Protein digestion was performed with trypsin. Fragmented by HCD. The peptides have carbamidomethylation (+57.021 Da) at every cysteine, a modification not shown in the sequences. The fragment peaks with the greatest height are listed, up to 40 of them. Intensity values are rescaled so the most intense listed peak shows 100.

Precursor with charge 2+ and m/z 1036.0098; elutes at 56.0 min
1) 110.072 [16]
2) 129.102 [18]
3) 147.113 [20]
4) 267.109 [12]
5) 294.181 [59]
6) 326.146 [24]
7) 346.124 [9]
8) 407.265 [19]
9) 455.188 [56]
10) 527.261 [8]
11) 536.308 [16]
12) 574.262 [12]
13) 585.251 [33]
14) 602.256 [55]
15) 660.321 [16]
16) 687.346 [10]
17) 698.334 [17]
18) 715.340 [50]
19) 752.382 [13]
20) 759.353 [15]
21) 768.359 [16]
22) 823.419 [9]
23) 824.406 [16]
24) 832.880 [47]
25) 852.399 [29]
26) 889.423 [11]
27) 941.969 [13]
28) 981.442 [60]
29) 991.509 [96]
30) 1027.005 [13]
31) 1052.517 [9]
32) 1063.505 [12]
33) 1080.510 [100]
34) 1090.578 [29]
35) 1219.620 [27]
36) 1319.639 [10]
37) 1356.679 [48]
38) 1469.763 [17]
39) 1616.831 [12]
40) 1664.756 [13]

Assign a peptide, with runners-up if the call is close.
* STHEFLHEVPAASEEIFK [0.99]

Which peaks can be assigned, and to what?
110.072,imm(H)
129.102,y1-H2O
147.113,y1
267.109,internal HE
294.181,y2
326.146,b3
346.124,internal SEE
407.265,y3
455.188,b4
527.261,internal HEFL
536.308,y4
574.262,a5
585.251,internal PAASEE
602.256,b5
660.321,b12++
687.346,a6
715.340,b6
752.382,y6
759.353,b14-H2O++
768.359,b14++
823.419,y7
824.406,a7
832.880,b15++
852.399,b7
889.423,b16++
941.969,y16++
981.442,b8
991.509,y9
1027.005,parent-H2O++
1052.517,a9
1080.510,b9
1090.578,y10
1219.620,y11
1319.639,b12
1356.679,y12
1469.763,y13
1616.831,y14
1664.756,b15

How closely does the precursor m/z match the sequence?
Theoretical m/z 1036.0102; mass error -0.4 ppm.

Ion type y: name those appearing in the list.
y1, y2, y3, y4, y6, y7, y9, y10, y11, y12, y13, y14 and y16.

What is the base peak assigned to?
m/z 1080.510 = b9; the first 9 residues (STHEFLHEV), charge 1+.